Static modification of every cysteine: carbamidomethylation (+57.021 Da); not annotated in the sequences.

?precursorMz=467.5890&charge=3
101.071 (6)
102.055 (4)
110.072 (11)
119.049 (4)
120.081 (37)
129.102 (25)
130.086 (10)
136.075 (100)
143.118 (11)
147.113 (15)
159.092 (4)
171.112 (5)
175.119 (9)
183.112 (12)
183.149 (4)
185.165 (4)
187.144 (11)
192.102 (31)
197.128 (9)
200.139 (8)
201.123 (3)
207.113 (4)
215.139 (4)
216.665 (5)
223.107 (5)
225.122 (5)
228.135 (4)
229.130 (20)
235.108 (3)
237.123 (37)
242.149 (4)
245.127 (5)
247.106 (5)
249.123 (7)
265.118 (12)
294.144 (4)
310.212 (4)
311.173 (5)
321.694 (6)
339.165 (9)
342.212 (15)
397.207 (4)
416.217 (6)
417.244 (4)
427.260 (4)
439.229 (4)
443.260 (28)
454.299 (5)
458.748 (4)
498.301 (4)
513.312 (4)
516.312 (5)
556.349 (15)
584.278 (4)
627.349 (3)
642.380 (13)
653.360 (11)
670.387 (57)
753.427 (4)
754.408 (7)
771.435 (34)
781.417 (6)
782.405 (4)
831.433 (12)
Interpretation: QVQTIGFEHITK
Certainty: 0.90
Precursor error: -0.6 ppm; Intensity explained: 22%; Bond coverage: 5 of 11; Protein: Tubulin-specific chaperone E (Tbce, Q8CIV8); Taxon: Mus musculus; Measured neutral mass: 1399.745 Da
Assigned peaks:
y1 147.113
y4 498.301
y7 831.433
y7 2+ 416.217
b2 228.135
b6 627.349
y1-H2O 129.102
y1-NH3 130.086
b3-NH3 339.165
b4-H2O 439.229
a1 101.071
a2 200.139
imm. E 102.055
imm. H 110.072
imm. F 120.081

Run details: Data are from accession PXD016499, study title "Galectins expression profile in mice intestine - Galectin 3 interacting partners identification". Organism: Mus musculus. The study asks whether glycolipid- and galectin-driven (GL-Lect) endocytosis operates in mouse intestinal enterocytes. Galectins in jejunum enterocyte lysates were enriched with lactose beads and identified by MS. His-tagged galectin-3 bound to jejunum (versus PBS alone) was pulled down with Ni-NTA to identify its binding partners. Conditions of this sample: strain: C57BL/6; material: jejunum enterocytes. Protease used: trypsin. These are HCD spectra.